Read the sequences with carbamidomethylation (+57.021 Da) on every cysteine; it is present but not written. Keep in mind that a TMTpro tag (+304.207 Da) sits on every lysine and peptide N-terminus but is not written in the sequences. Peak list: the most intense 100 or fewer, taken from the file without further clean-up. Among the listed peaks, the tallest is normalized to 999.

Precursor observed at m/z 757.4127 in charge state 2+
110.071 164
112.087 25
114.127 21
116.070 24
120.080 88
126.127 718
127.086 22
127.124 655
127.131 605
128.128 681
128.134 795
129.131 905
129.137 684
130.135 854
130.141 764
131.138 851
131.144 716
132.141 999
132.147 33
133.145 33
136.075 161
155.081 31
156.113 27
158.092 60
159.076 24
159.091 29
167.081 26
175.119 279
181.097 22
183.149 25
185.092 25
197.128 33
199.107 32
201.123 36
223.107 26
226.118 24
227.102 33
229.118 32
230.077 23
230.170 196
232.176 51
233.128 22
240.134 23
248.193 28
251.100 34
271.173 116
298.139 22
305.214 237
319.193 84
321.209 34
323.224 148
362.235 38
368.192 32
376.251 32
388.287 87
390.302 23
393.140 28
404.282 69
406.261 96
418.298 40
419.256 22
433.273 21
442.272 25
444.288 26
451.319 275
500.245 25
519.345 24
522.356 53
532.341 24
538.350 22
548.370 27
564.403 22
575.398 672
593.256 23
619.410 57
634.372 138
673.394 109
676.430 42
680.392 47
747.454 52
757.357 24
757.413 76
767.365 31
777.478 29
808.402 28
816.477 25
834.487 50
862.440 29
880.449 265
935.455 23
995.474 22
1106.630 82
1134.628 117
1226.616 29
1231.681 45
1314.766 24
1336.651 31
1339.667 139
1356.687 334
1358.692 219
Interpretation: TLDLSYNDIR (prob. 0.99)
Calculated mass: 1512.8109 Da
Matched intensity: 72%
Bonds covered: 7 of 9
Source protein: Leucine-rich repeat-containing G-protein coupled receptor 4 (Lgr4, A2ARI4)
Species: Mus musculus
Neutral mass: 1512.811 Da
Stretches of unproven order: Y6-D8
Fragment ions:
- imm R-NH3, 112.087
- reporter, 126.127
- reporter, 127.124
- reporter, 127.131
- reporter, 128.128
- reporter, 128.134
- reporter, 129.131
- reporter, 129.137
- reporter, 130.135
- reporter, 130.141
- reporter, 131.138
- reporter, 131.144
- reporter, 132.141
- reporter, 132.147
- reporter, 133.145
- imm Y, 136.075
- y_1-NH3, 158.092
- y_1, 175.119
- y_2-NH3, 271.173
- intact tag, 305.214
- internal YND, 393.140
- b_1, 406.261
- y_4-NH3, 500.245
- b_2, 519.345
- b_3, 634.372
- b_4, 747.454
- prec²⁺, 757.413
- y_6, 767.365
- b_5-H2O, 816.477
- b_5, 834.487
- y_7-H2O, 862.440
- y_7, 880.449
- y_8, 995.474
- b_8, 1226.616

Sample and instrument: The sample material stems from Mus musculus. Sample details: material: chondrocytes; extract: total protein (unenriched); fraction: 01. Digestion: trypsin. For these measurements the instrument was Orbitrap Fusion Lumos.